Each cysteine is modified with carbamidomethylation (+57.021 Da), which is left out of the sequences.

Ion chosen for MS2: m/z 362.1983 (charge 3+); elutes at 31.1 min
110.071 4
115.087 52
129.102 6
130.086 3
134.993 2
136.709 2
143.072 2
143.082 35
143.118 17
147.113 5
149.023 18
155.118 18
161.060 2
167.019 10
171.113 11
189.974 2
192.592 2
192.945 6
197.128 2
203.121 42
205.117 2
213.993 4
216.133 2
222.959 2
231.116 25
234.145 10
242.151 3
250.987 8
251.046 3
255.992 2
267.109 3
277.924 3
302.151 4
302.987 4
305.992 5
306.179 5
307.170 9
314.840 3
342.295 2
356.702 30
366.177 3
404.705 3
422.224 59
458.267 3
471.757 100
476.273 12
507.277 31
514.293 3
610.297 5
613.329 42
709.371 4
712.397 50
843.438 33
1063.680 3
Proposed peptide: AAVMVHQ(deam)LSK
Reliability: secure, 99%
Mods: deamidation on Q7
Chemical formula: C47H81N13O14S
Error: -1.5 ppm
Protein: Catenin beta-1 (CTNNB1, P35222)
Residues: 171-180
Peak labels:
y1: 147.113
y2: 234.145
y4: 476.273
y5: 613.329
y5^2+: 307.170
y6: 712.397
y6^2+: 356.702
y7: 843.438
y7^2+: 422.224
y8^2+: 471.757
y8^3+: 314.840
y9^2+: 507.277
b2: 143.082
b3: 242.151
y1-H2O: 129.102
y1-NH3: 130.086
y2-H2O: 216.133
y4-H2O: 458.267
a2: 115.087
int. AV-CO: 143.118
int. AV: 171.113
int. VM-CO: 203.121
int. VM: 231.116
int. HQ(deam): 267.109
int. AVM: 302.151
int. VHQ(deam): 366.177
imm. H: 110.071

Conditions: Species sampled: Homo sapiens. Digestion protease: trypsin. Fragmentation type: HCD.